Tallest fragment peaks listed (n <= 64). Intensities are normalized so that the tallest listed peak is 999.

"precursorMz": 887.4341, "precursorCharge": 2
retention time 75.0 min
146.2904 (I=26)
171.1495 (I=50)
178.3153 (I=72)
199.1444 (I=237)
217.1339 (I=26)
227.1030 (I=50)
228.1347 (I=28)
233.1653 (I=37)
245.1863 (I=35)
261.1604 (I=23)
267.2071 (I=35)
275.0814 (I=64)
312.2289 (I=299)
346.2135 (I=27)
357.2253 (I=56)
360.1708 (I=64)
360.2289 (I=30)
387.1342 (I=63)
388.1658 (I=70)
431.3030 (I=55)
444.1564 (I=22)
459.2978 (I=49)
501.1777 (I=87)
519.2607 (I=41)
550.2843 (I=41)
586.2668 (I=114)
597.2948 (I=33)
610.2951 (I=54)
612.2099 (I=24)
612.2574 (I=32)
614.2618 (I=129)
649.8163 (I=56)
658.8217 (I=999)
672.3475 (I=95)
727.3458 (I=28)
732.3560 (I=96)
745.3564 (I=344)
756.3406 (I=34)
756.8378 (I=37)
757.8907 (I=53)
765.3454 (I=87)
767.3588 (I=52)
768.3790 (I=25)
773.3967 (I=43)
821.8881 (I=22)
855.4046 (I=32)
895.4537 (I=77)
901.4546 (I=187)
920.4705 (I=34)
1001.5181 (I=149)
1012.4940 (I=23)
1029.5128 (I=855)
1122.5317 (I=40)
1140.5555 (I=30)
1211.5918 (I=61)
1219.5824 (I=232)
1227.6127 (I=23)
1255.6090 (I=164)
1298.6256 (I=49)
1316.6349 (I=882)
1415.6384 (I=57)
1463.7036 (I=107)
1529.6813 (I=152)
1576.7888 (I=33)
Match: TVRWETQQPEC(+57.02)GGIL
Estimated confidence: high, 99%
Other possibilities: none
Formula: C76H120N22O25S | Theoretical neutral mass: 1772.8516 Da | Intensity explained: 41% | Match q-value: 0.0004 | From protein: Cubilin (CUBN, O60494) | Observed mass: 1772.854 Da | Order not fixed by the main ion series: T1-R3, W4-E5, P9-E10
Matched peaks:
| m/z | ion |
|---|---|
| 245.1863 | y(2) |
| 519.2607 | y(5) |
| 745.3564 | y(7) |
| 357.2253 | b(3) |
| 672.3475 | b(5) |
| 773.3967 | b(6) |
| 901.4546 | b(7) |
| 1029.5128 | b(8) |
| 1255.6090 | b(10) |
| 1415.6384 | b(11) |
| 1529.6813 | b(13) |
| 765.3454 | b(13)(2+) |
| 821.8881 | b(14)(2+) |
| 727.3458 | y(7)-H2O |
| 855.4046 | y(8)-H2O |
| 1012.4940 | b(8)-NH3 |
| 756.3406 | b(13)-H2O(2+) |
| 756.8378 | b(13)-NH3(2+) |
| 1001.5181 | a(8) |
| 1227.6127 | a(10) |
| 228.1347 | int GGI |
| 275.0814 | int C(+57.02)GG |
| 387.1342 | int PEC(+57.02) |
| 388.1658 | int C(+57.02)GGI |
| 444.1564 | int PEC(+57.02)G |
| 501.1777 | int PEC(+57.02)GG |
| 614.2618 | int PEC(+57.02)GGI |

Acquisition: Source organism: Homo sapiens. The sample: method: Orbitrap Fusion Lumos, chymotrypsin digest, EThcD. Proteins were digested with chymotrypsin. Fragment ions were generated by HCD.